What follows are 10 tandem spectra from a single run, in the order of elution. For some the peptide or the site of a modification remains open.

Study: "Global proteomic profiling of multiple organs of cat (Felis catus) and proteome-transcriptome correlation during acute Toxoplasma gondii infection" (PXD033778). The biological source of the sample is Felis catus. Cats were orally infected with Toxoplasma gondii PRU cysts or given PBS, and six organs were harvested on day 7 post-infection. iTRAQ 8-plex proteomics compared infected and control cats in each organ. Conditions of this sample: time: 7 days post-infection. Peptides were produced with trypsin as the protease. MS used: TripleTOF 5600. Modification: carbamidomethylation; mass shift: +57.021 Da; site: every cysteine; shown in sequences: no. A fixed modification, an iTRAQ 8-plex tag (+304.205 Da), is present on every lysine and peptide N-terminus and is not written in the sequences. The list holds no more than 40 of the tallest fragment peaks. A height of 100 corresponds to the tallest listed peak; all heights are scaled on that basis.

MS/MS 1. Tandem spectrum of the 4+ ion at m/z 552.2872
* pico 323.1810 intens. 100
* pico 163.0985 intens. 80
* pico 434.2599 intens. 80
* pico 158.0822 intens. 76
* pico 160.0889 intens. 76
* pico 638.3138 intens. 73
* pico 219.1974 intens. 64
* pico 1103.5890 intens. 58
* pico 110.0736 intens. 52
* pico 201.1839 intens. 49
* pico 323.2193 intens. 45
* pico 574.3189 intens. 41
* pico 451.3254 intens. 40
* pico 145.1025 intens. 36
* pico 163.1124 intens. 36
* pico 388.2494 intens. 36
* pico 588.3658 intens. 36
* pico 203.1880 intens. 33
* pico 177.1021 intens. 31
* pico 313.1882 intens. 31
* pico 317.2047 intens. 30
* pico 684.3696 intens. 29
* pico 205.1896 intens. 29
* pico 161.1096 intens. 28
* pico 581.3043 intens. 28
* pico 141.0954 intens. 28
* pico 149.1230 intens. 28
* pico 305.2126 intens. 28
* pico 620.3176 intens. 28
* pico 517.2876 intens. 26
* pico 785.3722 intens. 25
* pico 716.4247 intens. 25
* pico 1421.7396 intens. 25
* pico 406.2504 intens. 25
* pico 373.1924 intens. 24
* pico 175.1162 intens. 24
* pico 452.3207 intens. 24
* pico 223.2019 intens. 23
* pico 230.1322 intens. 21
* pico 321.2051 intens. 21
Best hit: EM(+15.99)GFTNM(+15.99)TEIQHK
Estimated confidence: 55%
Also possible: none of these 45%
Ions assigned: 451.33: y1+ | 588.37: y2+ | 716.42: y3+ | 1421.74: y9+ | 434.26: b1+ | 638.31: b3+ | 785.37: b4+ | 574.32: b3-CH4SO+ | 110.07: immonium H | 305.21: whole tag

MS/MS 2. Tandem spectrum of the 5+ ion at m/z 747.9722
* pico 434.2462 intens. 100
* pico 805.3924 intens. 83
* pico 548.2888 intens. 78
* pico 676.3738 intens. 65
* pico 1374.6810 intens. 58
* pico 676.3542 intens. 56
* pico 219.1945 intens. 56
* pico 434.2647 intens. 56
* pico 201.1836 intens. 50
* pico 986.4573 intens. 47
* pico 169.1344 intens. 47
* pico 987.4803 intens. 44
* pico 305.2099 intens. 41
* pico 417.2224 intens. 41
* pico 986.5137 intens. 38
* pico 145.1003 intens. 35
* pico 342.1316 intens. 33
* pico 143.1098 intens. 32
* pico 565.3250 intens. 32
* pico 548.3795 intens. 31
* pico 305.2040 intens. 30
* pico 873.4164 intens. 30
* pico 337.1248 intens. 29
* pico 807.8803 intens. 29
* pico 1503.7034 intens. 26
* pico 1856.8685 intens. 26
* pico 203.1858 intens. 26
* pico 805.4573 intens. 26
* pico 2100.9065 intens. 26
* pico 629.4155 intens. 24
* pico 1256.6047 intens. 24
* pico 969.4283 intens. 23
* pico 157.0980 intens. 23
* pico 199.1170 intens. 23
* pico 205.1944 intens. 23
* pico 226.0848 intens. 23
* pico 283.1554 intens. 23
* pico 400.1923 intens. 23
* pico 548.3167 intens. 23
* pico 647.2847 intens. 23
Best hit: ENQEPVKSPEDENQETMRPLETENQR
Estimated confidence: 90%
Calculated mass: 3734.8267 Da | Precursor mass error: -0.6 ppm | Bonds covered: 7 of 25 | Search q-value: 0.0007
Ions assigned: 417.22: y3+ | 1374.68: y11+ | 1503.70: y12+ | 873.42: y14++ | 548.29: b2+ | 676.35: b3+ | 805.39: b4+ | 400.19: y3-NH3+ | 1256.60: y10-NH3+ | 807.88: y13-NH3++ | 1856.87: y15-H2O+ | 986.46: y16-H2O++ | 2100.91: y17-H2O+ | 987.48: b12-NH3++ | 305.21: whole tag

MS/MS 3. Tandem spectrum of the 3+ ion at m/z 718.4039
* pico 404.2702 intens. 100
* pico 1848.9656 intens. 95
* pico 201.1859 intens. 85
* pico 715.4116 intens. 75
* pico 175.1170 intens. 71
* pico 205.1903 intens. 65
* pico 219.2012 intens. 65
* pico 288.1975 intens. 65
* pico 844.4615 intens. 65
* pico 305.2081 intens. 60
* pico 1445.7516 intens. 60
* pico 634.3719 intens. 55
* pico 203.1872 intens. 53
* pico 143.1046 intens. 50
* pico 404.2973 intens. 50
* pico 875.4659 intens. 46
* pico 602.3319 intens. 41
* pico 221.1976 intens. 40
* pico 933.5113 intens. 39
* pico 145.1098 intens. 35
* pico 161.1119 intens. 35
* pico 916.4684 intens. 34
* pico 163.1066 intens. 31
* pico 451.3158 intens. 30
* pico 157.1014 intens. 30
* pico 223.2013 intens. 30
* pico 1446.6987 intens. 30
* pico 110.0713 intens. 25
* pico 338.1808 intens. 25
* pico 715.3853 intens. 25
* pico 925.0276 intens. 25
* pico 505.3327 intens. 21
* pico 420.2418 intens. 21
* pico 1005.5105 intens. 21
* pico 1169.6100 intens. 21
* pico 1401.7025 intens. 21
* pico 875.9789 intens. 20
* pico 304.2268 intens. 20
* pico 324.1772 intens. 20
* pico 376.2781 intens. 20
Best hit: VTEENKELANELR
Estimated confidence: 99%
Calculated mass: 2152.1949 Da | Precursor mass error: -2.3 ppm | Bonds covered: 8 of 12 | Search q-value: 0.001
Ions assigned: 175.12: y1+ | 288.20: y2+ | 602.33: y5+ | 715.41: y6+ | 844.46: y7+ | 875.47: y12++ | 505.33: b2+ | 634.37: b3+ | 933.51: b11++ | 1848.97: b11-NH3+

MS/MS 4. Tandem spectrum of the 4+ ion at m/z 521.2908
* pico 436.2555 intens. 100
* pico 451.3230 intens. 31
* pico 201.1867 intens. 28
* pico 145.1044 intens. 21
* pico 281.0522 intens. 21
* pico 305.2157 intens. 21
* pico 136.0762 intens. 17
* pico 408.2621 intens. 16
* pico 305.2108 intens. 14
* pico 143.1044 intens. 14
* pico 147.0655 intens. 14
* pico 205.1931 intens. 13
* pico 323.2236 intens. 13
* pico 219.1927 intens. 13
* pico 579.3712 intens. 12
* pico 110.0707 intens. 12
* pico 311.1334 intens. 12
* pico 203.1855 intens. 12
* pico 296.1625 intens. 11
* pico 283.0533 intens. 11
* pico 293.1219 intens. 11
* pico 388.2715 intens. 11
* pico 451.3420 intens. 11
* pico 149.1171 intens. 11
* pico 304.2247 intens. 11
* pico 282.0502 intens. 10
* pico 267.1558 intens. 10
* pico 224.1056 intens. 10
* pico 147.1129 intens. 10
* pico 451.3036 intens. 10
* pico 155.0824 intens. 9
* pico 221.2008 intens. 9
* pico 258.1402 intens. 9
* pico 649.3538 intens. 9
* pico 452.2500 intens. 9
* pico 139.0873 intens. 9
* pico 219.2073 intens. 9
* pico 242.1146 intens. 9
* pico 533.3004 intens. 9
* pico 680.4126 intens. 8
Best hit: MPPPTPGSSFVTQK
Estimated confidence: 90%
Calculated mass: 2081.1441 Da | Precursor mass error: -4.8 ppm | Bonds covered: 5 of 13 | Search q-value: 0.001
Ions assigned: 451.32: y1+ | 579.37: y2+ | 680.41: y3+ | 436.26: b1+ | 533.30: b2+ | 408.26: a1+ | 305.21: whole tag

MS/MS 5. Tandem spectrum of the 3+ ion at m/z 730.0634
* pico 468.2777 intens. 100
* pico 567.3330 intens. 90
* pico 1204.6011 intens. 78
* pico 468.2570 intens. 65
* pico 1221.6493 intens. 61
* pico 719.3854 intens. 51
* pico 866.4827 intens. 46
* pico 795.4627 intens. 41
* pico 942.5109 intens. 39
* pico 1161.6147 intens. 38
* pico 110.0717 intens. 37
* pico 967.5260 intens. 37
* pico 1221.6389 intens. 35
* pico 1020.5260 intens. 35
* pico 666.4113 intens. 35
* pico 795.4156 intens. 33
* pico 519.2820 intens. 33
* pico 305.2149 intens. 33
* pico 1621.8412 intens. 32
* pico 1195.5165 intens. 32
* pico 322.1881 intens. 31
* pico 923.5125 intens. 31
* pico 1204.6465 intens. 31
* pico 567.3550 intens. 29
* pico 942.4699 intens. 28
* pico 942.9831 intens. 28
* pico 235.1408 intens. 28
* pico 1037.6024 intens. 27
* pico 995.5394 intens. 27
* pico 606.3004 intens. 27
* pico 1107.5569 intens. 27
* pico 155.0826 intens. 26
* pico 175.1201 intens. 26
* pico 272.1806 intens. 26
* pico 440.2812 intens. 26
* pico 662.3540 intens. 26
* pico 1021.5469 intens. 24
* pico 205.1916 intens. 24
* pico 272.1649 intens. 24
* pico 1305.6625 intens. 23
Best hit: YVVEATPSPGFGPGPRPR
Estimated confidence: 90%
Calculated mass: 2187.1743 Da | Precursor mass error: -2.7 ppm | Bonds covered: 8 of 17 | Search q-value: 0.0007
Ions assigned: 175.12: y1+ | 519.28: y10++ | 1221.65: y12+ | 1621.84: y16+ | 468.28: b1+ | 567.36: b2+ | 666.41: b3+ | 795.46: b4+ | 866.48: b5+ | 967.53: b6+ | 719.39: y7-NH3+ | 1020.53: y10-NH3+ | 1107.56: y11-NH3+ | 1204.60: y12-NH3+ | 1305.66: y13-NH3+ | 440.28: a1+ | 155.08: int(PG) | 305.21: whole tag

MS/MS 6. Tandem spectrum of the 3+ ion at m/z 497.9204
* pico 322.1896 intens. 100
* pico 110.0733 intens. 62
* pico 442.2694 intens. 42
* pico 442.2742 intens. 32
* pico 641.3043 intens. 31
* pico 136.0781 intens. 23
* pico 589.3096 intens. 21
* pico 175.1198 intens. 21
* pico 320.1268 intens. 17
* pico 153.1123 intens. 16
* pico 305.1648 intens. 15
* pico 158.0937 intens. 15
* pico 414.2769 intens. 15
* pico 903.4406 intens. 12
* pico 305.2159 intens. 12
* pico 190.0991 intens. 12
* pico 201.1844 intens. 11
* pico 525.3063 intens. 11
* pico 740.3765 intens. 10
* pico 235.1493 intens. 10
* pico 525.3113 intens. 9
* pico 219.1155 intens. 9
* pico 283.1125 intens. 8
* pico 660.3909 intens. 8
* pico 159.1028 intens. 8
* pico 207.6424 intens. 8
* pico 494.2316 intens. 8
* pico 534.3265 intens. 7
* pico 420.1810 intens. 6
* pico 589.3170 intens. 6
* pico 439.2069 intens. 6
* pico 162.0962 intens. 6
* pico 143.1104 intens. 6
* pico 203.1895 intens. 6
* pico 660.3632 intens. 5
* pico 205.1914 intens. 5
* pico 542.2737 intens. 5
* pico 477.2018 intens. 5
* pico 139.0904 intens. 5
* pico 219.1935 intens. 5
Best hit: HM(+15.99)YVFGDFR
Estimated confidence: 99%
Calculated mass: 1490.7283 Da | Precursor mass error: +7.4 ppm | Bonds covered: 6 of 8 | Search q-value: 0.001
Ions assigned: 175.12: y1+ | 322.19: y2+ | 641.30: y5+ | 740.38: y6+ | 903.44: y7+ | 442.27: b1+ | 589.31: b2+ | 158.09: y1-NH3+ | 305.16: y2-NH3+ | 525.31: b2-CH4SO+ | 414.28: a1+ | 320.13: int(FGD) | 110.07: immonium H | 136.08: immonium Y | 305.22: whole tag

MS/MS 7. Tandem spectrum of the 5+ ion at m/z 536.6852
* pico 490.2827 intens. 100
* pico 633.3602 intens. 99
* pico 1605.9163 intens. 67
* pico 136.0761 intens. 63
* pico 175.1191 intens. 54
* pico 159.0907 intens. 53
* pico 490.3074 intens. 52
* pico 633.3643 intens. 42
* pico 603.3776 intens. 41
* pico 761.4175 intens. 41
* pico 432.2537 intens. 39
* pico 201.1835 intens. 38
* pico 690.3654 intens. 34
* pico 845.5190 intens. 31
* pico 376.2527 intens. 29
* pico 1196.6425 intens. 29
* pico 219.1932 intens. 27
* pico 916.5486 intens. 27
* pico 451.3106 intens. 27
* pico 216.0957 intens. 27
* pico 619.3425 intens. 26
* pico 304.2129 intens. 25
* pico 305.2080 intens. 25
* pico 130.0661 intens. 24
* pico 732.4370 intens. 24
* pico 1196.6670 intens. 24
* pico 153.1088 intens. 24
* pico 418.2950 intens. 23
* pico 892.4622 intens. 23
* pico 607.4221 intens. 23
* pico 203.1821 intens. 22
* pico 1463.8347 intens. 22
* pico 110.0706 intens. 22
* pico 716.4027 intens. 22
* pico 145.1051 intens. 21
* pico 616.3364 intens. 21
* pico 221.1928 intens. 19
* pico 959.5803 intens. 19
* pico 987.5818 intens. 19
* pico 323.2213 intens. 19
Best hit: ANIMSQGYVTNPFTEDKR
Estimated confidence: 90%
Calculated mass: 2678.3948 Da | Precursor mass error: -1.9 ppm | Bonds covered: 5 of 17 | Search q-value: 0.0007
Ions assigned: 175.12: y1+ | 607.42: y2+ | 304.21: y2++ | 1196.67: y7+ | 376.25: b1+ | 603.38: b3+ | 716.40: b4-H2O+ | 136.08: immonium Y

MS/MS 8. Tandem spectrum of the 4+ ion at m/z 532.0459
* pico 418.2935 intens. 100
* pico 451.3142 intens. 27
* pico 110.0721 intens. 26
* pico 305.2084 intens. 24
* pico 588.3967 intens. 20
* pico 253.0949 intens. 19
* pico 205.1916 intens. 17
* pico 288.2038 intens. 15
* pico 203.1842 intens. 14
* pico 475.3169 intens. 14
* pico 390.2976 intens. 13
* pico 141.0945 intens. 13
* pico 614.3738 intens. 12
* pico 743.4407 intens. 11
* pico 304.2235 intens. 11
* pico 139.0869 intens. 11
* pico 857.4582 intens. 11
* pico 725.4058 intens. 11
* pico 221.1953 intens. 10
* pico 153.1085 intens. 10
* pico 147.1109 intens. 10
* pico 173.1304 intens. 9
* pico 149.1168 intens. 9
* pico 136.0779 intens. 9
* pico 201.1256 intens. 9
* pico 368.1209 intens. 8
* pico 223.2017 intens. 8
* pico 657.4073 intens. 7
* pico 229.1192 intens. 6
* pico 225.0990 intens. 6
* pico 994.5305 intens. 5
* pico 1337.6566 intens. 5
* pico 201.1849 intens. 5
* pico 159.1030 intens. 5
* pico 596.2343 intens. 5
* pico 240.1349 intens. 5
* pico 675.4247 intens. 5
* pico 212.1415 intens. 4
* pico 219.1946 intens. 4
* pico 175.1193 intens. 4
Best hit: LTGSCSYVLFQNK
Estimated confidence: 50%
Also possible: none of these 50%
Ions assigned: 451.31: y1+ | 418.29: b1+ | 390.30: a1+ | 136.08: immonium Y

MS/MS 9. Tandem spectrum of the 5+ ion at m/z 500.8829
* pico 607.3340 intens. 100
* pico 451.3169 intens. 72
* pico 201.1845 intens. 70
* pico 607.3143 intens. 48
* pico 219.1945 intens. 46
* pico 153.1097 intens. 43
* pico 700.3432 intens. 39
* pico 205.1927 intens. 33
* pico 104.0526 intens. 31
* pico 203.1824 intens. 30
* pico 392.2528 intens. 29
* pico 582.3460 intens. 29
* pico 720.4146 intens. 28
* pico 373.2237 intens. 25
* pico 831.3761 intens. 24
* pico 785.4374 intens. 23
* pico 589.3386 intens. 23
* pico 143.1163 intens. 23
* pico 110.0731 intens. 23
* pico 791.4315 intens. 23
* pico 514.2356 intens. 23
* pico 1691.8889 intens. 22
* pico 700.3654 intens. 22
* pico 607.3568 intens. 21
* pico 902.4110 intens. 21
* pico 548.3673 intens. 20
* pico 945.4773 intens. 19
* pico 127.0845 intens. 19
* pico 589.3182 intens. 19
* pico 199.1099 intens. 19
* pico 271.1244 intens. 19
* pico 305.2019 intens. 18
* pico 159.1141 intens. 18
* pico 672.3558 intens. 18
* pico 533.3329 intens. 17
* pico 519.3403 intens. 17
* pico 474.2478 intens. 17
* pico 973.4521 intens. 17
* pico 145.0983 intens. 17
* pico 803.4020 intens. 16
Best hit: SGTGIAAMSVMRPELIMK
Estimated confidence: 60%
Also possible: none of these 40%
Ions assigned: 451.32: y1+ | 607.33: b4+ | 720.41: b5+ | 589.32: b4-H2O+ | 474.25: int(SVMR) | 104.05: immonium M

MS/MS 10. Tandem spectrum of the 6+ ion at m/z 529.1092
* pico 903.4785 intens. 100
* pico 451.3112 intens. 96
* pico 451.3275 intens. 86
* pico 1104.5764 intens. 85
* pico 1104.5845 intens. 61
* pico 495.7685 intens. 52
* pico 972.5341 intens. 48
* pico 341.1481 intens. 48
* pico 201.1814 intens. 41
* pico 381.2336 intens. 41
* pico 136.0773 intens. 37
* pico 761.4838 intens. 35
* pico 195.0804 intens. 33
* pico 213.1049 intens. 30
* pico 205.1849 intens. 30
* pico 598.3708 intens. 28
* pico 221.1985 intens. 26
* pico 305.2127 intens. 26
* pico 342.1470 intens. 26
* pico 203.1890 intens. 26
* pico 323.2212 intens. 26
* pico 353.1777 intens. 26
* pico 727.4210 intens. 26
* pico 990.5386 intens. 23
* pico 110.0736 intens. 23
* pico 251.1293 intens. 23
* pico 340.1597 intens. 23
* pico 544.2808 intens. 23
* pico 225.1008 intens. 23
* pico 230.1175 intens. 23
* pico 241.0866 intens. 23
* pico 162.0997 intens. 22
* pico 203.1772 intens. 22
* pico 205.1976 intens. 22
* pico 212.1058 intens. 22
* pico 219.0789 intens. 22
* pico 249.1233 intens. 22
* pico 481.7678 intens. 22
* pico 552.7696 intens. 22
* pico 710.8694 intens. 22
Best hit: RAEGANSNVFSMFEQTQIQEFK
Estimated confidence: 60%
Also possible: none of these 40%
Ions assigned: 451.31: y1+ | 727.42: y3+ | 903.48: b6+ | 990.54: b7+ | 495.77: b7++ | 1104.58: b8+ | 972.53: b7-H2O+ | 544.28: b8-NH3++ | 710.87: b11-NH3++ | 305.21: whole tag